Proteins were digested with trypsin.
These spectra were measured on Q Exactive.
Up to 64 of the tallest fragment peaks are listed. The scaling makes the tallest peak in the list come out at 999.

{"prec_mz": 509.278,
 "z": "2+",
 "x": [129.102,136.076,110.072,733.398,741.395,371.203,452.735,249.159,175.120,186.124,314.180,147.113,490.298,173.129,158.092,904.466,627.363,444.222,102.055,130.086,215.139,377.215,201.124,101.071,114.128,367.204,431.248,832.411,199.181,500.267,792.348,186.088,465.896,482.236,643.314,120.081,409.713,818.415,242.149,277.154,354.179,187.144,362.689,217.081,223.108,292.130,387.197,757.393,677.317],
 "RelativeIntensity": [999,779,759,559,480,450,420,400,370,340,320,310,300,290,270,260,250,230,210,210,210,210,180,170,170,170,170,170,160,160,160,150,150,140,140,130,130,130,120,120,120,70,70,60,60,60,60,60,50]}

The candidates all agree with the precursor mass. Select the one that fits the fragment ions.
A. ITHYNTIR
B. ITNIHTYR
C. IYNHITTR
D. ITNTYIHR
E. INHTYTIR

C; IYNHITTR. b and y ions matched in the spectrum: 4 for A, 4 for B, 10 for C, 4 for D and 3 for E.

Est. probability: 99%
Interpreted peaks: 175.120 = y1 | 377.215 = y3 | 490.298 = y4 | 627.363 = y5 | 314.180 = y5++ | 741.395 = y6 | 371.203 = y6++ | 904.466 = y7 | 452.735 = y7++ | 277.154 = b2 | 158.092 = y1-NH3 | 444.222 = y7-NH3++ | 362.689 = b6-H2O++ | 249.159 = a2 | 500.267 = prec-H2O++ | 187.144 = internal IT-CO | 215.139 = internal IT | 110.072 = H immonium | 136.076 = Y immonium